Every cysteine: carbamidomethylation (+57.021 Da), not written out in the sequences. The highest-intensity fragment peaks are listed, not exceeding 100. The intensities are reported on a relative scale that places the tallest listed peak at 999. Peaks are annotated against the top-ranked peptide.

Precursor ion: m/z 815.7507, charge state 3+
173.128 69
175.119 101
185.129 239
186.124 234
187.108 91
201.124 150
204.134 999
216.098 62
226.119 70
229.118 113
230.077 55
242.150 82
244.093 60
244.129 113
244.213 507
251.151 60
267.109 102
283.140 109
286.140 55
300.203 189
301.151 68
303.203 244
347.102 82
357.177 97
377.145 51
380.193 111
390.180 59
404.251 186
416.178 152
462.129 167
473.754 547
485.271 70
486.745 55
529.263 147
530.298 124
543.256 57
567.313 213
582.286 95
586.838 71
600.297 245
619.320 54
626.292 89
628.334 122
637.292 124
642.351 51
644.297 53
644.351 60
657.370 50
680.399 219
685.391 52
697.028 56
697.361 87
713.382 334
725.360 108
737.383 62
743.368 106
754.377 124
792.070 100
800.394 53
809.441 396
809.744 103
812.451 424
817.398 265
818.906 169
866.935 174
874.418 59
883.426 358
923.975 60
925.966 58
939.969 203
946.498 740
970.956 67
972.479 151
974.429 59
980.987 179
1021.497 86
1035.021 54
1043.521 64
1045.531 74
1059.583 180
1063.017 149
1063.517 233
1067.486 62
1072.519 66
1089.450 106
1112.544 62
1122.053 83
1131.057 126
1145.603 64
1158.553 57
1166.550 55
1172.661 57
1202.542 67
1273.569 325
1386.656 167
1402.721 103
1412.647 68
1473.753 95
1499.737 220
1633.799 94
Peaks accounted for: y2 = 204.134, y3 = 303.203, y4 = 404.251, y5 = 567.313, y6 = 680.399, y7 = 809.441, y8 = 946.498, y8++ = 473.754, y9 = 1059.583, y9++ = 530.298, y10 = 1172.661, y10++ = 586.838, y11++ = 644.351, y12 = 1402.721, y13 = 1473.753, y13++ = 737.383, y14 = 1633.799, y14++ = 817.398, y15++ = 866.935, y17++ = 980.987, y20++ = 1131.057, y20+++ = 754.377, y21+++ = 792.070, b2 = 185.129, b3 = 242.150, b4 = 357.177, b5 = 485.271, b6 = 600.297, b7 = 713.382, b8 = 812.451, b9 = 972.479, b9++ = 486.745, b10 = 1043.521, b11 = 1158.553, b12 = 1273.569, b12++ = 637.292, b13 = 1386.656, b14 = 1499.737, b15++ = 818.906, b16++ = 883.426, b17++ = 939.969, b18++ = 1021.497, y2-H2O = 186.124, y2-NH3 = 187.108, y20-H2O++ = 1122.053, b6-H2O = 582.286, b16-H2O++ = 874.418, b19-H2O++ = 1063.017, b19-NH3++ = 1063.517, b20-H2O++ = 1112.544, a7 = 685.391, precursor-H2O+++ = 809.744, internal TV-CO = 173.128, internal TV = 201.124, internal DI = 229.118, internal DK = 244.129, internal IH = 251.151, internal HE = 267.109, internal LGD = 286.140, internal GDK = 301.151, internal CAD = 347.102, internal IHE = 380.193, internal GDKD = 416.178, internal CADD = 462.129, internal HEIY = 543.256
Match: ALGDKDIVCADDLIHEIYTVGK
Match probability: 0.99
Calculated mass: 2444.2257 Da
Precursor mass error: +1.9 ppm
Matched intensity: 78%
Bond coverage: 20 of 21
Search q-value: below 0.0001
From protein: 60S ribosomal protein L7, putative (EHI_025830, C4M938)
Species: Entamoeba histolytica
Stretches of unproven order: G21-K22

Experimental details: The sample material stems from Entamoeba histolytica HM-1:IMSS. The sample: strain: HM-1:IMSS; material: trophozoites; genotype: empty vector (pEhEx-HA mock); treatment: DSP crosslinking; medium: BIS medium; extract: anti-HA co-immunoprecipitation eluate. Proteolysis was carried out with trypsin. MS instrument: Orbitrap Fusion Lumos.